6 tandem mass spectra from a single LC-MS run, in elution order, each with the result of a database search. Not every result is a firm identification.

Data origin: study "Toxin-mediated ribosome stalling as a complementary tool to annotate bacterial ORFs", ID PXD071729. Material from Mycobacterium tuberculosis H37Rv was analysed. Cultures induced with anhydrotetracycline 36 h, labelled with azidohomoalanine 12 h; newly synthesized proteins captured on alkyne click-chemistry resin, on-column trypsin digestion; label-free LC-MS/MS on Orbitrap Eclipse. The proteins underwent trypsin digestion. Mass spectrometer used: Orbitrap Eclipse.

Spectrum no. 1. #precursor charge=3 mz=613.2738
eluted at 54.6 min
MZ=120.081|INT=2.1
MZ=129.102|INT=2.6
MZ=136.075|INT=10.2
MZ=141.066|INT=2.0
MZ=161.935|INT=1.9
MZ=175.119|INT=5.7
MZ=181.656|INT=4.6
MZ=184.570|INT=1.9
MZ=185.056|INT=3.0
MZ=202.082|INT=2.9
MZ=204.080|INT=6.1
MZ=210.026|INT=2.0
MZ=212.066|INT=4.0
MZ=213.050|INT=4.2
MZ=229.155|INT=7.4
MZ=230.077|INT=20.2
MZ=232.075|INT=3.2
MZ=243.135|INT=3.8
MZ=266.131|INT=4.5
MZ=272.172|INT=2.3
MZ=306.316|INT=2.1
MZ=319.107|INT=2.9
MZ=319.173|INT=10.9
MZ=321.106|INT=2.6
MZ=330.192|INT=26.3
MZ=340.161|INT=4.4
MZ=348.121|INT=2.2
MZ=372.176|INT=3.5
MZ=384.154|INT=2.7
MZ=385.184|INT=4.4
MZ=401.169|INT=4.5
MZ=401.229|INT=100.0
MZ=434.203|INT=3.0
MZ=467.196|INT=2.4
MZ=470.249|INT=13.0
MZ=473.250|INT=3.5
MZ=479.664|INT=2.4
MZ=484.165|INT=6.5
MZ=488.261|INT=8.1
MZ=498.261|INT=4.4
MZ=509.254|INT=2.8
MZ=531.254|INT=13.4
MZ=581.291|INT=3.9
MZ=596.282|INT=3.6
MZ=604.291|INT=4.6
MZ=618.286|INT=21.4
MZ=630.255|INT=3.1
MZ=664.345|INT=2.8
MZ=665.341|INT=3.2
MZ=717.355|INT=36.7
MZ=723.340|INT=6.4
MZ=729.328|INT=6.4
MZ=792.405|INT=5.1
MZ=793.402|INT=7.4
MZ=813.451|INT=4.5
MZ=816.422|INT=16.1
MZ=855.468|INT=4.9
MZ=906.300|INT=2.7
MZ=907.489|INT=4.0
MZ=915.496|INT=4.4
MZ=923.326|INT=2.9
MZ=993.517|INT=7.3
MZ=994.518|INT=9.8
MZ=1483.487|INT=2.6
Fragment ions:
175.119 → y1+
319.173 → y3+
434.203 → y4+
531.254 → y5+
266.131 → y5++
618.286 → y6+
717.355 → y7+
816.422 → y8+
915.496 → y9+
723.340 → y14++
230.077 → b2+
923.326 → b8+
212.066 → b2-H2O+
213.050 → b2-NH3+
906.300 → b8-NH3+
202.082 → a2+
319.107 → int. GNM(+15.99)
384.154 → int. PDGN
630.255 → int. PDGNM(+15.99)V
136.075 → Y immonium
Interpretation: DNYPDGNM(+15.99)VVVSPDSGR [99%]
Intensity explained: 37%

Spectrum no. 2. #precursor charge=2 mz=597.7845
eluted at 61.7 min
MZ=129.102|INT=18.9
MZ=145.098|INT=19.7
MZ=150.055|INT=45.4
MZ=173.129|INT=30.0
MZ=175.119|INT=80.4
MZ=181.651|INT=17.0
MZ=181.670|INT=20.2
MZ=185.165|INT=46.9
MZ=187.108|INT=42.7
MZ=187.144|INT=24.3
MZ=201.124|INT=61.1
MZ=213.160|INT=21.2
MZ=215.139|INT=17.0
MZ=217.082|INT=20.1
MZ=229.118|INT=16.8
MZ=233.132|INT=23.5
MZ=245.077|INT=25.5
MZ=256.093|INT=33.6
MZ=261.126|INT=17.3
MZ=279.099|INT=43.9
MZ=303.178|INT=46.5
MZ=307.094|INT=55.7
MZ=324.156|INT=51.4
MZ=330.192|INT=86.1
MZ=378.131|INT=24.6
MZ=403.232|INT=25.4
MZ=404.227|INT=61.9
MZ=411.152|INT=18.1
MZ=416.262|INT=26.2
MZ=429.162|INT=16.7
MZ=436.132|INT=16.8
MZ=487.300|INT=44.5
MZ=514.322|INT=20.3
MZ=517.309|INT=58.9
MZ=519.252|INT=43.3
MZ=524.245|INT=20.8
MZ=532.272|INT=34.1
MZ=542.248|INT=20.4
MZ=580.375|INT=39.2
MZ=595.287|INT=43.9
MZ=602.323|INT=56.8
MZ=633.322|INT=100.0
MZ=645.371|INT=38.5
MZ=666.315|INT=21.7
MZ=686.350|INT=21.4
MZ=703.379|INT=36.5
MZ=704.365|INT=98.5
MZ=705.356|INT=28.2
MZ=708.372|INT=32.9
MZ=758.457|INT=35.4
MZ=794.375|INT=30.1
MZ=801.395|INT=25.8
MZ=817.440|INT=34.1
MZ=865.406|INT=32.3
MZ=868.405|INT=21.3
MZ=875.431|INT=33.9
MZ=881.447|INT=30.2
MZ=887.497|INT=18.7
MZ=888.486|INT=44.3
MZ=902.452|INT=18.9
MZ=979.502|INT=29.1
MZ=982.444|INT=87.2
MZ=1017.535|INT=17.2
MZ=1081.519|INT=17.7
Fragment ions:
175.119 → y1+
666.315 → y6+
794.375 → y7+
865.406 → y8+
229.118 → b2+
902.452 → y9-CH4SO+
201.124 → a2+
Interpretation: DLTAQM(+15.99)MAAAR [45%]; alternatively DLTAQMM(+15.99)AAAR [45%]
Probably mixed in: DETTIVEGAGDTDAIAGR [z=3] - b2+ 245.077, y3+ 303.178, y4+ 416.262, y5+ 487.300, y7+ 703.379, y9+ 875.431

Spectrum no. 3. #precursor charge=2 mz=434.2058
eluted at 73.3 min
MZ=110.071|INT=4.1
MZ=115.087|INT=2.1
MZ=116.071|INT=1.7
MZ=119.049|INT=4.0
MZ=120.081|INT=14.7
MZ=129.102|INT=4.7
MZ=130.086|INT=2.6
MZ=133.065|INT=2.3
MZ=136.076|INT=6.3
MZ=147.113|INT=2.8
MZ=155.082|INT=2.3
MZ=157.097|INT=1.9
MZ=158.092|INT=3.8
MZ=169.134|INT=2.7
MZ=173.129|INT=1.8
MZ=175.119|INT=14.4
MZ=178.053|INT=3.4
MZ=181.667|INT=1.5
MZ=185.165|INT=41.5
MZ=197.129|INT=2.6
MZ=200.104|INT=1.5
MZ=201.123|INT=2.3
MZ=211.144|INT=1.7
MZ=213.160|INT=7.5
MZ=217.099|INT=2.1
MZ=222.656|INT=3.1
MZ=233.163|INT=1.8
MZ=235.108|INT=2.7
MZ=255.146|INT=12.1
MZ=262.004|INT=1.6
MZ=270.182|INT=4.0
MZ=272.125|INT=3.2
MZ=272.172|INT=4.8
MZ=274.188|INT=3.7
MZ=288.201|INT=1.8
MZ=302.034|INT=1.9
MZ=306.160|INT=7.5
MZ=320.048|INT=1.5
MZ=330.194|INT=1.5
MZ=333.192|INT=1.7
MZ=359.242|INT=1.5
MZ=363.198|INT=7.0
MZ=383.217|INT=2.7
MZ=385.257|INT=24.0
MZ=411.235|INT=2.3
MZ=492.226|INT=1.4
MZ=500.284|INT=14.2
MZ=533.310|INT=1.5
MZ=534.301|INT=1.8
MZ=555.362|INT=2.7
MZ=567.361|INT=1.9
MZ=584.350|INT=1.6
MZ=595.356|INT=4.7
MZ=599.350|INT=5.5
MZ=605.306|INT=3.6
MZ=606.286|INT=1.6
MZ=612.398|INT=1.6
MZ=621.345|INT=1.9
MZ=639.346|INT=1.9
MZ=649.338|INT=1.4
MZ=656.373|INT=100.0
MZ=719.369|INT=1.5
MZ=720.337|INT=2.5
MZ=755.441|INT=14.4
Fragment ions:
175.119 → y1+
306.160 → y2+
492.226 → y4+
605.306 → y5+
720.337 → y6+
158.092 → y1-NH3+
235.108 → a2+
120.081 → F immonium
Interpretation: FDIADMR [90%]
Intensity explained: 13%
Probably mixed in: LVGVDLPR [z=2] - b2+ 213.160, b3+ 270.182, y2+ 272.172, y3+ 385.257, y4+ 500.284, y5+ 599.350, y6+ 656.373, y7+ 755.441

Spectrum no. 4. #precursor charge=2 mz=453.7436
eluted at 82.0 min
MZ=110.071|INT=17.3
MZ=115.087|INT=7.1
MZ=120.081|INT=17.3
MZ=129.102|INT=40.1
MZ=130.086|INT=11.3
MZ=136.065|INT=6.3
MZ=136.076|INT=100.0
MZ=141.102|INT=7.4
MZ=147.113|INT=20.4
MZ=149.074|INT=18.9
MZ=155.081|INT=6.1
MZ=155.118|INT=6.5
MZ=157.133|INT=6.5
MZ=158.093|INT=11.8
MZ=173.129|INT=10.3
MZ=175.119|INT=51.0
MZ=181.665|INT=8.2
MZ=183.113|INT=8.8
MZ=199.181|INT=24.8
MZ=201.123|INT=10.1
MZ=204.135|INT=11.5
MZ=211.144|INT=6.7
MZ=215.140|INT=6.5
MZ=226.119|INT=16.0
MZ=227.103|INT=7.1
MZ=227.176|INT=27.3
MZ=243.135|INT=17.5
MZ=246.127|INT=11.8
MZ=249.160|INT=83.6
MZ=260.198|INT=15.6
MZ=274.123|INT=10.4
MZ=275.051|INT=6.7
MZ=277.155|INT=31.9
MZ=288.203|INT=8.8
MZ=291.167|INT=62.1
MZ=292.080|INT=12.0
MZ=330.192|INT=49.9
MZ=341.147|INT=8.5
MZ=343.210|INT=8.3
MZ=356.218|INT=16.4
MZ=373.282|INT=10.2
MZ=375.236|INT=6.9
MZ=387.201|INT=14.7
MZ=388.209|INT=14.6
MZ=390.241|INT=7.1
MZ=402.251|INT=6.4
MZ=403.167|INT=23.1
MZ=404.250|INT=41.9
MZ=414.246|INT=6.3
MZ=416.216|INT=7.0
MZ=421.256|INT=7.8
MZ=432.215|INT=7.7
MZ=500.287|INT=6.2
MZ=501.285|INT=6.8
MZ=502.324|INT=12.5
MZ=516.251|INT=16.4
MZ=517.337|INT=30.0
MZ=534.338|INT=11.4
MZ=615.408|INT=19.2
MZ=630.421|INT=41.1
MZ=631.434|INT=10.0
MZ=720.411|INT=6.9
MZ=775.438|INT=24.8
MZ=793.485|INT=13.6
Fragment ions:
147.113 → y1+
260.198 → y2+
373.282 → y3+
502.324 → y4+
615.408 → y5+
775.438 → y6+
292.080 → b2+
129.102 → y1-H2O+
130.086 → y1-NH3+
Interpretation: MC(+57.02)IELLK [90%]
Intensity explained: 14%
Probably mixed in: LYIIISGK [z=2] - y2+ 204.135, b2+ 277.155, y3+ 291.167, b3+ 390.241, y4+ 404.250, y5+ 517.337, y6+ 630.421, y7+ 793.485

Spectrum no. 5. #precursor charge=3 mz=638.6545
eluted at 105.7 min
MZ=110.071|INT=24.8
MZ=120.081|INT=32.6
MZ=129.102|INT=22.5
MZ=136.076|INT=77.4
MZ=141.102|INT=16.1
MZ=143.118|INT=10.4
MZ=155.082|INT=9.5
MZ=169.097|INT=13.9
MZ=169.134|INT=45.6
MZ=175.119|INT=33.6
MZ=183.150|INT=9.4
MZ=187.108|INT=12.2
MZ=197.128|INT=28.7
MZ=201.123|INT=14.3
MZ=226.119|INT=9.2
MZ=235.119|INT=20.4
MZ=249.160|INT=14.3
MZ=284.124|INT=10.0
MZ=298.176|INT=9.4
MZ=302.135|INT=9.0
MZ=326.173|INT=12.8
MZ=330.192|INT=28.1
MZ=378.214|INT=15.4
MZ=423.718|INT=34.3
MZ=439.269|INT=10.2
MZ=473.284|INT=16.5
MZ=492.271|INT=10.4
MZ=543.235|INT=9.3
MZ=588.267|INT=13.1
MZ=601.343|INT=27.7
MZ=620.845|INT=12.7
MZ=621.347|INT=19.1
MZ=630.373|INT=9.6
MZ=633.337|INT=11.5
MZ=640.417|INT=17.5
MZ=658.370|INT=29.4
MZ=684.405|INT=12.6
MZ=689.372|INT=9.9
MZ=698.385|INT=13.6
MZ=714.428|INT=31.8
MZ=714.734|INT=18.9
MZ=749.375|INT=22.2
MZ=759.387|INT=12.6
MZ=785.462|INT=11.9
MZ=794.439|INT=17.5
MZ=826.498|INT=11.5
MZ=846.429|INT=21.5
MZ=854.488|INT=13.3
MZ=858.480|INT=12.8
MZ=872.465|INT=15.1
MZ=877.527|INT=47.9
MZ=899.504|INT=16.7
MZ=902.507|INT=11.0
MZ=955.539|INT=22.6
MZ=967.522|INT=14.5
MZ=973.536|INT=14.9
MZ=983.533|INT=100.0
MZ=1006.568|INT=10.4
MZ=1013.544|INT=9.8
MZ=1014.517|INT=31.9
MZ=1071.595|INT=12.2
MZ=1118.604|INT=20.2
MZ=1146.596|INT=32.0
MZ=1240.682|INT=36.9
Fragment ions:
175.119 → y1+
749.375 → y6+
846.429 → y7+
423.718 → y7++
1014.517 → y9+
302.135 → b3+
284.124 → b3-H2O+
120.081 → F immonium
Interpretation: SDVAADIEVPAPPFWGSR [90%]
Intensity explained: 15%

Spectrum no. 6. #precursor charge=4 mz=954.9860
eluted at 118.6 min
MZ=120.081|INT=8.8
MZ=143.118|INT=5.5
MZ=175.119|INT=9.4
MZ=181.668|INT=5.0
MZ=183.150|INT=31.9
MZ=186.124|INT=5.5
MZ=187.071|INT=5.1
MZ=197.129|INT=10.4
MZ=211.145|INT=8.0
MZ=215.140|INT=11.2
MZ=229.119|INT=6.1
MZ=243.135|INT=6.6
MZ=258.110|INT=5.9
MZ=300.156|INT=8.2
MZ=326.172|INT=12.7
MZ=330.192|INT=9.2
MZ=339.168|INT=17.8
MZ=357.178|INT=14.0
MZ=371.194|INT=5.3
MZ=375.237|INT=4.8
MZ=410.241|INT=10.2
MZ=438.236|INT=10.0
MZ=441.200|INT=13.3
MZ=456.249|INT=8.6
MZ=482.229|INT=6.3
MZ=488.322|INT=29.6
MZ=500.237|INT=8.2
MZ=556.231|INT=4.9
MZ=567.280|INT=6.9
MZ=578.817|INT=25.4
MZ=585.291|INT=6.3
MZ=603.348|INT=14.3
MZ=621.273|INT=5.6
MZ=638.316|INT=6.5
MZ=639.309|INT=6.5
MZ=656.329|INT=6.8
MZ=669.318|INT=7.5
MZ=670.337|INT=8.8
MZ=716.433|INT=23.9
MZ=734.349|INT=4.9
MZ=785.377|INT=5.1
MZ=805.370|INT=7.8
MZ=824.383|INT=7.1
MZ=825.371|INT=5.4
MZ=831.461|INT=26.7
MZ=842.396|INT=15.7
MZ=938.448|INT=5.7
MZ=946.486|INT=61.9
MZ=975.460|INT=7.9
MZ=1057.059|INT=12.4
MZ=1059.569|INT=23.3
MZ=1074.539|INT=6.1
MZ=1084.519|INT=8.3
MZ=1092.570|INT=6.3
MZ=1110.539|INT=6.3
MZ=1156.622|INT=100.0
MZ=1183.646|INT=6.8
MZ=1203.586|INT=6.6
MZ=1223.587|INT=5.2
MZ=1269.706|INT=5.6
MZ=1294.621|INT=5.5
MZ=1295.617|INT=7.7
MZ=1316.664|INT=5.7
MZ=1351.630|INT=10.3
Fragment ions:
175.119 → y1+
375.237 → y3+
488.322 → y4+
603.348 → y5+
716.433 → y6+
831.461 → y7+
946.486 → y8+
1059.569 → y9+
1156.622 → y10+
578.817 → y10++
1269.706 → y11+
243.135 → b2+
357.178 → b3+
456.249 → b4+
585.291 → b5+
656.329 → b6+
785.377 → b7+
842.396 → b8+
1084.519 → b10+
339.168 → b3-H2O+
438.236 → b4-H2O+
567.280 → b5-H2O+
638.316 → b6-H2O+
639.309 → b6-NH3+
824.383 → b8-H2O+
825.371 → b8-NH3+
938.448 → b9-NH3+
215.140 → a2+
183.150 → int. LP-CO
187.071 → int. EG
211.145 → int. LP
229.119 → int. VE
258.110 → int. AEG
300.156 → int. VEA
326.172 → int. PID
371.194 → int. AEGI
441.200 → int. PIDD
482.229 → int. PSPAE
120.081 → F immonium
Interpretation: ELNVEAEGIEIGPSPAEADHIASFALPIDDLDLTVR [99%]
Intensity explained: 76%